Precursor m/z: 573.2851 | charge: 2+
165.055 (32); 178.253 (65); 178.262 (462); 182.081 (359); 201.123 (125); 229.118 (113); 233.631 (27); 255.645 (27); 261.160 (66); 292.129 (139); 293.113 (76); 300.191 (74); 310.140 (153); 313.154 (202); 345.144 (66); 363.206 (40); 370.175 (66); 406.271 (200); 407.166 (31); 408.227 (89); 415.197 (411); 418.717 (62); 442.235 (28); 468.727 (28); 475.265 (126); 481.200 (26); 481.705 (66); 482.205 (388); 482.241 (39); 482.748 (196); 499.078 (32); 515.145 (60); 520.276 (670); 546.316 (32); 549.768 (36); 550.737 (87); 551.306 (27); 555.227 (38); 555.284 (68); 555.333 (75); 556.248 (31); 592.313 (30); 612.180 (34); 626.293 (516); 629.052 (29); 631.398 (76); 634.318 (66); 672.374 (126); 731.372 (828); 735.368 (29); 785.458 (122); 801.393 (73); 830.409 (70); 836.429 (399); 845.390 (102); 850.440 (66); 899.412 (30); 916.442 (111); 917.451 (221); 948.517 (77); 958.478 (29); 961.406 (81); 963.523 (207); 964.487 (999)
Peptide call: DIWPNPLQY
Est. probability: 50%
Lower-ranked matches: DLWPNPLQY (confidence 50%)
Neutral mass: 1144.556 Da
Matched peaks for the leading candidate: 964.487 (b_8) | 731.372 (y_6) | 520.276 (y_4) | 626.293 (b_5) | 415.197 (b_3) | 836.429 (b_7) | 182.081 (y_1) | 917.451 (y_7) | 310.140 (y_2) | 292.129 (y_2-H2O) | 201.123 (a_2) | 229.118 (b_2) | 293.113 (y_2-NH3) | 634.318 (y_5)

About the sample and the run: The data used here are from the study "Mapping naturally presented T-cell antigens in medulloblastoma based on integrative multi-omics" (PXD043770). Species: Homo sapiens. Take into account that no protease digestion was applied to these peptides. Spectra from Orbitrap Fusion Lumos, fragmentation method CID.